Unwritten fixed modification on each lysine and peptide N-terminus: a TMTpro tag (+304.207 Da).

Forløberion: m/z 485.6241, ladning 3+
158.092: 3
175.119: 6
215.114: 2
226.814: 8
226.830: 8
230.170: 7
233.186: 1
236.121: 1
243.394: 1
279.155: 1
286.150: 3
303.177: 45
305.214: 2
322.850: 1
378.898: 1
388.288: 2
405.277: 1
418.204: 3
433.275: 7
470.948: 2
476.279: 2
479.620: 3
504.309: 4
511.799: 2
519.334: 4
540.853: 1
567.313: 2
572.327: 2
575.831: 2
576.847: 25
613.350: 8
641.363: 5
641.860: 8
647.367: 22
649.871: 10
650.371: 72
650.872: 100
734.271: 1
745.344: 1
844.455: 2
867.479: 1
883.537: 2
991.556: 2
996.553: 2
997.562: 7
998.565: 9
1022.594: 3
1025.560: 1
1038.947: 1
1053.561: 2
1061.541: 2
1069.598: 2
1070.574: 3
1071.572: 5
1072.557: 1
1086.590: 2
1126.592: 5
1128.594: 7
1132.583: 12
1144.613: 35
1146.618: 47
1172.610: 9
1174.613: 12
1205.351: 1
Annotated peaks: {"158.09": "y1-NH3", "175.12": "y1", "215.11": "y2-NH3", "286.15": "y3-NH3", "303.18": "y3", "305.21": "whole tag", "405.28": "a1", "418.20": "y4", "433.28": "b1", "476.28": "y6++", "479.62": "precursor-H2O+++", "504.31": "b2", "511.80": "y7++", "519.33": "b4++", "576.85": "b5++", "1022.59": "y7"}
Sequence: QATKDAGR 99%
Mass error: +0.4 ppm; Intensity explained: 20%; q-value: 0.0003; Protein: Chaperone protein DnaK (dnaK, Q6MNF8); Taxon: Bdellovibrio bacteriovorus; Precursor neutral mass: 1453.850 Da; Order not shown by the fragments: T3-K4, A6-G7

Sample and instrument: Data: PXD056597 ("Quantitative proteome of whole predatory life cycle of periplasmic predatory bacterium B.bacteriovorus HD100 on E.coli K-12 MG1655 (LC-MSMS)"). The sample derives from Bdellovibrio bacteriovorus HD100. Sample details: strain: HD100 and K-12 MG1655; material: cell pellet; genotype: wild type; medium: Ca/HEPES buffer. Protease used: trypsin. Recorded on Orbitrap Fusion Lumos.